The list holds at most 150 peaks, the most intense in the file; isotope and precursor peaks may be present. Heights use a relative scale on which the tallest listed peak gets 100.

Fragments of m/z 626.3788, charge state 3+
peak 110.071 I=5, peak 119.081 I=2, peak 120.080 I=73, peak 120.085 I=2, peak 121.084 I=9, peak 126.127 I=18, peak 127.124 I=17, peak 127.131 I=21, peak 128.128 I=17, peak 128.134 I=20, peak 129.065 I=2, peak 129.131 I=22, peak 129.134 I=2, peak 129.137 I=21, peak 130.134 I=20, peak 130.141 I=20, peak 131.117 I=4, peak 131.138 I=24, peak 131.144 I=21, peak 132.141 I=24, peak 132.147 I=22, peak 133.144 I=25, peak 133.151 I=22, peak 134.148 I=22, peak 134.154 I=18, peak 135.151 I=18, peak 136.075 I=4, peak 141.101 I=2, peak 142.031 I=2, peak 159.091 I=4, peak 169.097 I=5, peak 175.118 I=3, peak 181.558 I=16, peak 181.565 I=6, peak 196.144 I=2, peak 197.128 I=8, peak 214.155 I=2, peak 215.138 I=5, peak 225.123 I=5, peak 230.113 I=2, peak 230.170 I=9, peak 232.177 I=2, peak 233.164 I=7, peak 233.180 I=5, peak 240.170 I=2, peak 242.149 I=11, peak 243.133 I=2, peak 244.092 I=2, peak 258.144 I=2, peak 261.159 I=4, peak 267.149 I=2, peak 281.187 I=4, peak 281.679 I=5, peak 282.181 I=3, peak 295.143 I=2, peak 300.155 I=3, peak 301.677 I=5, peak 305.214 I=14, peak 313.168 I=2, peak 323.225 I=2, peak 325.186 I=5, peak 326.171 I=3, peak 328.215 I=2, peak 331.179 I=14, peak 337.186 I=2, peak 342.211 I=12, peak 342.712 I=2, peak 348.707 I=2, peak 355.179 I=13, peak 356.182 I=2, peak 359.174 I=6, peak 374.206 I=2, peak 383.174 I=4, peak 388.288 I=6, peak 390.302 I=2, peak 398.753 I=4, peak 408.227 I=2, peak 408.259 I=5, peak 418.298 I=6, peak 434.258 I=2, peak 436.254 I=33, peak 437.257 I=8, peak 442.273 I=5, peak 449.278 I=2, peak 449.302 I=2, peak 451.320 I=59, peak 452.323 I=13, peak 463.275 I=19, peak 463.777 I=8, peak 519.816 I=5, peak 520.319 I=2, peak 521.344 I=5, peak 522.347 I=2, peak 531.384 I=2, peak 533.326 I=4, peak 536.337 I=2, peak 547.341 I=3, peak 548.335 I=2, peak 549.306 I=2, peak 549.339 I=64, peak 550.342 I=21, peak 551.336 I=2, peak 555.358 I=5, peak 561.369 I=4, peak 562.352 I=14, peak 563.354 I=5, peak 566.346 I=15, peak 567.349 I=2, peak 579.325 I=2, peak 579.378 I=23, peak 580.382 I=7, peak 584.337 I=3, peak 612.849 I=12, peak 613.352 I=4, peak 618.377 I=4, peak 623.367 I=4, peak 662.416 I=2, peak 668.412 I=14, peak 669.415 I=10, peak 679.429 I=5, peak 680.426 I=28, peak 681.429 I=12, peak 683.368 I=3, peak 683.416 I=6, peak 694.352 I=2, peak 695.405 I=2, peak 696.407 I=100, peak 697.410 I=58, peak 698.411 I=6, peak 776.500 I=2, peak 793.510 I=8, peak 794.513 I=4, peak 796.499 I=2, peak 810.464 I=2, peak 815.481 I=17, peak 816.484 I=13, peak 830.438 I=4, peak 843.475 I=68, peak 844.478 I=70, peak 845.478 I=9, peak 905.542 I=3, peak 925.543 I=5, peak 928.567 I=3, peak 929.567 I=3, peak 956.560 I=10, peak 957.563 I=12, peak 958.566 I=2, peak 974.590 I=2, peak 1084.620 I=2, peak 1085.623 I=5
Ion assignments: y1 = 451.32, y2 = 579.38, y3 = 680.43, y4 = 793.51, b1 = 436.25, b2 = 549.34, b3 = 696.41, b4 = 843.48, b5 = 956.56, b6 = 1084.62, y2-H2O = 561.37, y2-NH3 = 562.35, y2-NH3 2+ = 281.68, y3-H2O = 662.42, a1 = 408.26, a2 = 521.34, a3 = 668.41, a4 = 815.48, a5 = 928.57, internal LT-H2O = 197.13, internal LQ-CO = 214.16, internal LT = 215.14, internal TQ = 230.11, internal LF-CO = 233.16, internal LQ = 242.15, internal LF = 261.16, internal FF-CO = 267.15, internal FF = 295.14, internal LFF = 408.23, immonium F = 120.08, whole tag = 305.21, reporter ion = 126.13, reporter ion = 127.12, reporter ion = 127.13, reporter ion = 128.13, reporter ion = 128.13, reporter ion = 129.13, reporter ion = 129.13, reporter ion = 129.14, reporter ion = 130.13, reporter ion = 130.14, reporter ion = 131.14, reporter ion = 131.14, reporter ion = 132.14, reporter ion = 132.15, reporter ion = 133.14, reporter ion = 133.15, reporter ion = 134.15, reporter ion = 134.15, reporter ion = 135.15, immonium F 13C = 121.08, y2-NH3 2+ 13C = 282.18, b1 13C = 437.26, y1 13C = 452.32, a2 13C = 522.35, b2 13C = 550.34, y2-NH3 13C = 563.35, y2 13C = 580.38, a3 13C = 669.42, y3 13C = 681.43, b3 13C = 697.41, b3 13C2 = 698.41, y4 13C = 794.51, a4 13C = 816.48, b4 13C = 844.48, b4 13C2 = 845.48, a5 13C = 929.57
Peptide call: [TMTpro]-MLFFLQLTQK[TMTpro] 99%
Mods: a TMTpro tag on the N-terminus and a TMTpro tag on K10
Chemical formula: C77[13C]14H147N15[15N]4O20S
Calculated monoisotopic mass: 1876.1142 Da
Precursor mass error: +0.2 ppm
Backbone bonds with an ion: 9 of 9
Source protein: Mediator of RNA polymerase II transcription subunit 14 (MED14, O60244)

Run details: The specimen is from Homo sapiens. Sample details: strain: HEK293T; material: cell lysate; extract: DBIA-labelled cysteine peptides, streptavidin enrichment. Digest: trypsin. Instrument used: Orbitrap Eclipse. Fragmentation used: HCD.